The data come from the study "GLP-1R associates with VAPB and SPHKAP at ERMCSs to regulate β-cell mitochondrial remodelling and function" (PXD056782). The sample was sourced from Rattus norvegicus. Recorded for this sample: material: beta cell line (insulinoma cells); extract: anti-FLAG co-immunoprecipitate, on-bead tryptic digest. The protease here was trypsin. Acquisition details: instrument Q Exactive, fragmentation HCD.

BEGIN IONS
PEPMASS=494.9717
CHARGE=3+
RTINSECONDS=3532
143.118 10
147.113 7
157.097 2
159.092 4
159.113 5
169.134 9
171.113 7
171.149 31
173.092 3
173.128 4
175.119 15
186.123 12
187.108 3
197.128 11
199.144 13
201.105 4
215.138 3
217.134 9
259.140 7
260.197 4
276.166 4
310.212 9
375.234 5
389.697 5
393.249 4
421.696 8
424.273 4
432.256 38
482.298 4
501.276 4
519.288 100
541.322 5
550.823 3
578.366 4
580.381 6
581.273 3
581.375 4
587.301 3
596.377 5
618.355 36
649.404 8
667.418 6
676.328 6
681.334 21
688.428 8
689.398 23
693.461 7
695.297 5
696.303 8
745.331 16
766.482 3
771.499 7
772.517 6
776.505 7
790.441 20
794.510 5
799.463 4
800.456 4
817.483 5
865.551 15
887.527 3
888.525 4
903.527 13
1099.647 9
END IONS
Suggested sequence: VVGKPVLTAVSGVTR
Reliability: 99%
Runners-up: none
Mods: none | Formula: C66H119N19O19 | Matched intensity: 71% | Precursor neutral mass: 1481.893 Da | Order not shown by the fragments: G3-K4, P5-V6
Marked peaks: {"y1 +R": 175.119, "y2 +T": 276.166, "y3 +V": 375.234, "y4 +G": 432.256, "y5 +S": 519.288, "y6 +V": 618.355, "y7 +A": 689.398, "y8 +T": 790.441, "y9 +L": 903.527, "y11 +PV": 1099.647, "b2 +VV": 199.144, "b6": 580.381, "b7 +L": 693.461, "b8 +T": 794.510, "b9 +A": 865.551, "y2-NH3": 259.140, "y5-H2O": 501.276, "y11-H2O^2+": 541.322, "b8-H2O": 776.505, "b9-H2O^2+": 424.273, "a2": 171.149, "int(AV-CO)": 143.118, "int(VG)": 157.097, "int(VS-CO)": 159.113, "int(PV-CO)": 169.134, "int(AV)": 171.113, "int(TA)": 173.092, "int(GK)": 186.123, "int(VS)": 187.108, "int(PV)": 197.128, "int(LT)": 215.138, "int(PVL)": 310.212, "int(PVLTA)": 482.298}